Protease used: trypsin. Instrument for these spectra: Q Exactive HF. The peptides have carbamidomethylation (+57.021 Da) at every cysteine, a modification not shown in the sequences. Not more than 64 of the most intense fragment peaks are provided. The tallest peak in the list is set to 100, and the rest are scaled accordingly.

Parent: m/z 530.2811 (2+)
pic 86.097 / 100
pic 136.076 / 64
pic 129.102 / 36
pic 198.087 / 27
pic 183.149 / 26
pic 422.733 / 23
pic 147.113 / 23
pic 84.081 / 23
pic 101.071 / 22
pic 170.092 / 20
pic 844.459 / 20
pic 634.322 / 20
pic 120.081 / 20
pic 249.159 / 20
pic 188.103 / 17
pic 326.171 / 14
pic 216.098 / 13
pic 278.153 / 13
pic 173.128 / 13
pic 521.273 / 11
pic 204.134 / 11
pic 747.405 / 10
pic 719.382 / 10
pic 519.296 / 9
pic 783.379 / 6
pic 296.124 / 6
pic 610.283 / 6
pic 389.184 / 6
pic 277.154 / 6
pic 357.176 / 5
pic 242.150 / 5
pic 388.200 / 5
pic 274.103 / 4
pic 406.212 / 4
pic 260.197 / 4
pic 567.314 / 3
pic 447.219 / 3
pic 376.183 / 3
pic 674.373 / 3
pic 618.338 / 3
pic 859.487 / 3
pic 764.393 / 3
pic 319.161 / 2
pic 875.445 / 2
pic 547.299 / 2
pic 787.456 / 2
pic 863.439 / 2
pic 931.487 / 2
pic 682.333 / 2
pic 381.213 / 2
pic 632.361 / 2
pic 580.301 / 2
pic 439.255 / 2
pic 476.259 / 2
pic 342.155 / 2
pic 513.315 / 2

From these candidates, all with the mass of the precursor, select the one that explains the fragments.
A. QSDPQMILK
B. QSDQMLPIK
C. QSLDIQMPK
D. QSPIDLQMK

D
b and y ions with a match: 6 for A, 6 for B, 5 for C and 10 for D.

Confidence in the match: 0.99
What each peak is:
m/z 86.097: immonium L/I
m/z 129.102: y1-H2O
m/z 198.087: b2-H2O
m/z 422.733: y7(2+)
m/z 147.113: y1
m/z 84.081: immonium K-NH3
m/z 101.071: a1
m/z 844.459: y7
m/z 634.322: y5
m/z 188.103: a2
m/z 326.171: internal-PID
m/z 216.098: b2
m/z 278.153: y2
m/z 521.273: p-H2O(2+)
m/z 747.405: y6
m/z 519.296: y4
m/z 296.124: b3-NH3
m/z 389.184: y3-NH3
m/z 357.176: internal-DLQ
m/z 242.150: internal-LQ
m/z 388.200: y3-H2O
m/z 406.212: y3
m/z 567.314: internal-PIDLQ
m/z 764.393: b7-H2O
m/z 931.487: y8
m/z 439.255: internal-PIDL